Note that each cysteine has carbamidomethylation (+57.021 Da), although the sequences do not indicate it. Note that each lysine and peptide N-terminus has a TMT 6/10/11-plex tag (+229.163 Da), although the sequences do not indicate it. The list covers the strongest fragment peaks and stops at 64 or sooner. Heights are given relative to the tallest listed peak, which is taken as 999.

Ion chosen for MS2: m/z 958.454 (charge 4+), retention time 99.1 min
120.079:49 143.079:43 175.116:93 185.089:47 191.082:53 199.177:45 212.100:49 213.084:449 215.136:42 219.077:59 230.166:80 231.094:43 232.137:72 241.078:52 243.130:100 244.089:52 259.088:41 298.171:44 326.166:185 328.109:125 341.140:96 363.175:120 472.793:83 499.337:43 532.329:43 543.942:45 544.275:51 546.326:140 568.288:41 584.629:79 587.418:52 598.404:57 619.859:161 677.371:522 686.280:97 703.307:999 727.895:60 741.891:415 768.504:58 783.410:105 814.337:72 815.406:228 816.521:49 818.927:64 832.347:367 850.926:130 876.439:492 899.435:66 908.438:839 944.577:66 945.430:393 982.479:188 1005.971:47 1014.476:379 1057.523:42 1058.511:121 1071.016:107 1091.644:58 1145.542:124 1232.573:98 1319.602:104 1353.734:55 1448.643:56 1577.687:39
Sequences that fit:
* KTQQFFDEM(ox)ADPDLLEESSSLLEPNEMGR - 99%
PTMs: oxidation on M9
Molecular formula: C159[13C]8H262N38[15N]2O58S2
Cleavages seen: 24 of 28
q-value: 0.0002
Precursor neutral mass: 3829.787 Da
Order not shown by the fragments: T2-Q3, P12-D13, P24-E26
Peak identities:
mz,ion
120.079,Imm-F
175.116,y1
185.089,DP-CO internal
191.082,M(ox)A-CO internal
212.100,PN internal
213.084,DP internal
215.136,LE-CO internal
219.077,M(ox)A internal
230.166,intact tag
231.094,EE-CO internal
232.137,y2
241.078,EE-H2O internal
243.130,LE internal
244.089,NE internal
259.088,EE internal
326.166,PDL internal
328.109,DPD internal
341.140,EPN internal
363.175,y3
472.793,b4 2+
546.326,b5 2+
568.288,PDLLE internal
587.418,b1
619.859,b6 2+
677.371,b7 2+
686.280,y6-NH3
703.307,y6
741.891,b8 2+
814.337,y7-H2O
815.406,b9 2+
816.521,b3
832.347,y7
850.926,b10 2+
899.435,b11-H2O 2+
908.438,b11 2+
944.577,b4
945.430,y8
1005.971,b13-NH3 2+
1014.476,b13 2+
1058.511,y9
1071.016,b14 2+
1091.644,b5
1145.542,y10
1232.573,y11
1319.602,y12
1353.734,b7
1448.643,y13
1577.687,y14

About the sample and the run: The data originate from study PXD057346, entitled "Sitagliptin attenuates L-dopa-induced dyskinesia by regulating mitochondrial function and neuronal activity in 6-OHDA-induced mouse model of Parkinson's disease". The biological source of the sample is Mus musculus. Sample conditions: run type: fraction series; material: striatum; mixed conditions: vehicle + L-dopa and sitagliptin + L-dopa; fraction: fraction 11. The proteins underwent trypsin digestion. These are HCD spectra acquired on Orbitrap Exploris 240.